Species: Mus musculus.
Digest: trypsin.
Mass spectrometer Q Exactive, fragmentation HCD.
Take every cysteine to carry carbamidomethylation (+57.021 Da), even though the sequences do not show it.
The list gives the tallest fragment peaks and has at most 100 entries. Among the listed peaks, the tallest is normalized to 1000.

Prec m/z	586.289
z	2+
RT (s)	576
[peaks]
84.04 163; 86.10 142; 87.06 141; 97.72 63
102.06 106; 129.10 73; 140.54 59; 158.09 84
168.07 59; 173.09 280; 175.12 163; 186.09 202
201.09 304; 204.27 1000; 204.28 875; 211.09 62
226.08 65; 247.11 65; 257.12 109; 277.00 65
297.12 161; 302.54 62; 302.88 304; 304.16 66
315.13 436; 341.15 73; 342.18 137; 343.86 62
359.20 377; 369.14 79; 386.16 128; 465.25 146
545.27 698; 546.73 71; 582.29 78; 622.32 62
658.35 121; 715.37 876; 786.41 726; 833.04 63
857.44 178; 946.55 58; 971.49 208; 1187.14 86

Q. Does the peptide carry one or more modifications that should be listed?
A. None to report.

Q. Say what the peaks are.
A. y1 at 175.12, y3 at 359.20, y5 at 545.27, y6 at 658.35, y7 at 715.37, y8 at 786.41, y9 at 857.44, y10 at 971.49, b2 at 201.09, b3 at 315.13, b4 at 386.16, y1-17 at 158.09, y3-17 at 342.18, b3-18 at 297.12, b4-17 at 369.14, a2 at 173.09, internal NA at 186.09, internal NAA at 257.12, immonium E-18 at 84.04, immonium L/I at 86.10, immonium N at 87.06, immonium E at 102.06

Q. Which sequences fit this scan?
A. {"AENAAGIGEPSR": "almost certain"}

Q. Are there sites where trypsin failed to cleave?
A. None were missed.

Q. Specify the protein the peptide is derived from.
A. Titin (Ttn, A2ASS6), residues 16445 to 16456.